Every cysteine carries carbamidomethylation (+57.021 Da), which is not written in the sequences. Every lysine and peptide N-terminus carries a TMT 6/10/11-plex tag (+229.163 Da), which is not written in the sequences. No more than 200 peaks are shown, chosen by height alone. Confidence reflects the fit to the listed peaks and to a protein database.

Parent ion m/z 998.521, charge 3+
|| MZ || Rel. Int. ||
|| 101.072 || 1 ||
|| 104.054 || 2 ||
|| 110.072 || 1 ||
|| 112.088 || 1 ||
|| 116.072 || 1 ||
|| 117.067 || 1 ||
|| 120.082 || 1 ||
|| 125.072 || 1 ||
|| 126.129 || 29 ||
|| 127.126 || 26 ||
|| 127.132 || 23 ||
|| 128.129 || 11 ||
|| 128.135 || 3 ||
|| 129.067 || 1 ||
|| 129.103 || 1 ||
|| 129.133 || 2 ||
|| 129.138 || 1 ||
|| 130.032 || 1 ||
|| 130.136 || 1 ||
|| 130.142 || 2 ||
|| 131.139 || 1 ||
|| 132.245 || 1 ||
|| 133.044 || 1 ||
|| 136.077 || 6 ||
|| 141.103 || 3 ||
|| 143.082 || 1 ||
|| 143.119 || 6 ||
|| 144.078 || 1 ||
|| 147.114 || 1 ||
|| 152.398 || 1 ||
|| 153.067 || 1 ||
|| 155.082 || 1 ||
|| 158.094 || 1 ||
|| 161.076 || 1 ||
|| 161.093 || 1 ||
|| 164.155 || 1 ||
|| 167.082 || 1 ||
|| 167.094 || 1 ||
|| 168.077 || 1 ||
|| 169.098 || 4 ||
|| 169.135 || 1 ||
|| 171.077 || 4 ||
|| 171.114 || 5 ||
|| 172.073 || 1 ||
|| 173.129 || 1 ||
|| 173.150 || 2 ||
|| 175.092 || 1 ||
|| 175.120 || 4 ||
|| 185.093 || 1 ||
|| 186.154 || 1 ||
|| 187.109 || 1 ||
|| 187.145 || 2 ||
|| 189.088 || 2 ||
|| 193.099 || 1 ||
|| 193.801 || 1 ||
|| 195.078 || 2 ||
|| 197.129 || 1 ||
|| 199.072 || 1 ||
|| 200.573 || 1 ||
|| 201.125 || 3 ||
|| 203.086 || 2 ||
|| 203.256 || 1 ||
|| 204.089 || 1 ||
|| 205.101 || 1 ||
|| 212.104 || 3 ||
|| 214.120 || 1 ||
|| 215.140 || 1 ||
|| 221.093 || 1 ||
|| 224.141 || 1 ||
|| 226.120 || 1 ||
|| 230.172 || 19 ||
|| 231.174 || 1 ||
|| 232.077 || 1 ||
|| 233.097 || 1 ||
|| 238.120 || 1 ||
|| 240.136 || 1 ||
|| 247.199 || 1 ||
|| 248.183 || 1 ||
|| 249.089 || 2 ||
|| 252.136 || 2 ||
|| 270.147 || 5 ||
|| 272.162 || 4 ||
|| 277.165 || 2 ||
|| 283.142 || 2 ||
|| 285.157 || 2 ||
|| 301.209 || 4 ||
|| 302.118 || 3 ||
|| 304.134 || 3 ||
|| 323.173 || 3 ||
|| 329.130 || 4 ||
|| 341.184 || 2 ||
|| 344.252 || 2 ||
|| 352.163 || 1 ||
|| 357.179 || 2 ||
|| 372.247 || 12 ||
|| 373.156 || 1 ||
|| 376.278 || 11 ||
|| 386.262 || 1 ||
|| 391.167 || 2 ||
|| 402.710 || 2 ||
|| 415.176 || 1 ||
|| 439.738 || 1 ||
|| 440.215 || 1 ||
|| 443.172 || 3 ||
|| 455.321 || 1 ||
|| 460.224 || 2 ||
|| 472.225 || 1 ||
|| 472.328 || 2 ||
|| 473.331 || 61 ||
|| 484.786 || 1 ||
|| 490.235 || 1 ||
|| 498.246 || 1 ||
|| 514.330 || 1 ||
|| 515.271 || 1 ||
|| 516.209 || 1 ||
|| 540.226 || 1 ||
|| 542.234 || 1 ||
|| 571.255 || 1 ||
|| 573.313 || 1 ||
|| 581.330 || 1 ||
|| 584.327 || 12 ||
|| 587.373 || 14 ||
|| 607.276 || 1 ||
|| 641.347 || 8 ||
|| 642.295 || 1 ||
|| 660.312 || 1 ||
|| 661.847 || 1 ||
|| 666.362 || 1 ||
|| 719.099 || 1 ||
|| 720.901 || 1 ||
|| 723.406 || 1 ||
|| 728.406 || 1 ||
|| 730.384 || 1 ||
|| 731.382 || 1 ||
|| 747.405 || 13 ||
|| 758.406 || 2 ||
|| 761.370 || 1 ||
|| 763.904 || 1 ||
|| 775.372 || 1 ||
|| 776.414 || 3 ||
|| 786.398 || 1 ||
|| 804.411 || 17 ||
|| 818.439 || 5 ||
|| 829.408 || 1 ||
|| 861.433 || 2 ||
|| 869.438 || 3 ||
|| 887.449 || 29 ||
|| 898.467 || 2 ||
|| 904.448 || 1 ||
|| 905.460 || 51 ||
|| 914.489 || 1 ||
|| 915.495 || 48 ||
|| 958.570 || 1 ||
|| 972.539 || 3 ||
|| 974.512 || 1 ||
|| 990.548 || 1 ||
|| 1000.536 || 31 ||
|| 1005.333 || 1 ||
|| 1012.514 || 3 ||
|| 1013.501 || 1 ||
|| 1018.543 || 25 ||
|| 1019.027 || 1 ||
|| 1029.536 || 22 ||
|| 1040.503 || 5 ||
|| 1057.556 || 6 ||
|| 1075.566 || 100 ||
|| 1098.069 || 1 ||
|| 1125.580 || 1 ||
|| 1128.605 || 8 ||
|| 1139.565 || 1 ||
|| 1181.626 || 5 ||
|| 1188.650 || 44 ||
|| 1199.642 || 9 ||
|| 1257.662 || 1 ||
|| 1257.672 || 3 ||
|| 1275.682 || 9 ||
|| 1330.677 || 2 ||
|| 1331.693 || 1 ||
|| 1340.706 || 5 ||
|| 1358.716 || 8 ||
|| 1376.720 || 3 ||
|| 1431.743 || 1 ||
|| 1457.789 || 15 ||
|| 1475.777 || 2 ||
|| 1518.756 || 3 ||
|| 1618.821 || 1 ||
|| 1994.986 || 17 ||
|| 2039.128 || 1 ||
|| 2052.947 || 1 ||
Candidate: AAPDGYTIGISTVSTMAVNPACNPK
Estimated confidence: confident
Modifications: only the fixed ones
Theoretical neutral mass: 2992.5404 Da
Bonds covered: 23 of 24
Protein: Probable extra-cytoplasmic solute receptor (H16_A0592, Q0KE31)
Protein positions: 80-104
Stretches of unproven order: P3-D4
Fragment assignments: 104.054 is imm(M) | 126.129 is reporter | 127.126 is reporter | 127.132 is reporter | 128.129 is reporter | 128.135 is reporter | 129.133 is reporter | 129.138 is reporter | 130.136 is reporter | 130.142 is reporter | 131.139 is reporter | 133.044 is imm(C(cam)) | 136.077 is imm(Y) | 141.103 is internal-AP-CO | 143.119 is internal-IG-CO | 161.093 is internal-ST-CO | 169.098 is internal-AP | 171.077 is internal-ST-H2O | 171.114 is internal-IG | 173.129 is internal-IS-CO | 175.092 is internal-MA-CO | 187.109 is internal-VS | 187.145 is internal-TI-CO | 189.088 is internal-ST | 193.099 is internal-GY-CO | 197.129 is internal-TI-H2O | 201.125 is internal-IS | 203.086 is internal-MA | 204.089 is internal-MA 13C | 205.101 is internal-TM-CO | 212.104 is internal-NP | 214.120 is internal-VN | 215.140 is internal-TI | 221.093 is internal-GY | 230.172 is whole tag | 231.174 is whole tag 13C | 232.077 is internal-AC | 233.097 is internal-TM | 272.162 is internal-TIG | 283.142 is internal-NPA | 285.157 is internal-AVN | 301.209 is b_1 | 304.134 is internal-TMA | 329.130 is internal-PAC | 344.252 is a_2 | 372.247 is b_2 | 376.278 is y_1 | 391.167 is internal-STMA | 443.172 is internal-NPAC | 455.321 is y_2-H2O | 473.331 is y_2 | 515.271 is y_7++ | 540.226 is internal-PACNP | 584.327 is b_4 | 587.373 is y_3 | 641.347 is b_5 | 730.384 is y_4-NH3 | 747.405 is y_4 | 776.414 is a_6 | 786.398 is b_6-H2O | 804.411 is b_6 | 818.439 is y_5 | 887.449 is b_7-H2O | 898.467 is y_6-NH3 | 905.460 is b_7 | 915.495 is y_6 | 990.548 is a_8 | 1000.536 is b_8-H2O | 1012.514 is y_7-NH3 | 1018.543 is b_8 | 1029.536 is y_7 | 1057.556 is b_9-H2O | 1075.566 is b_9 | 1128.605 is y_8 | 1188.650 is b_10 | 1199.642 is y_9 | 1257.672 is b_11-H2O | 1275.682 is b_11 | 1330.677 is y_10 | 1358.716 is b_12-H2O | 1376.720 is b_12 | 1431.743 is y_11 | 1457.789 is b_13-H2O | 1518.756 is y_12

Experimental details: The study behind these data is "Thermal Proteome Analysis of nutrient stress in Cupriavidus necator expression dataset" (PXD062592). Sample: Cupriavidus necator H16. Experimental condition: strain: H16; material: cells. The peptides result from digestion with trypsin. Mass spectrometer: Q Exactive. Peaks come from MaxQuant's processed lists, in which most multiply charged fragments are given as 1+.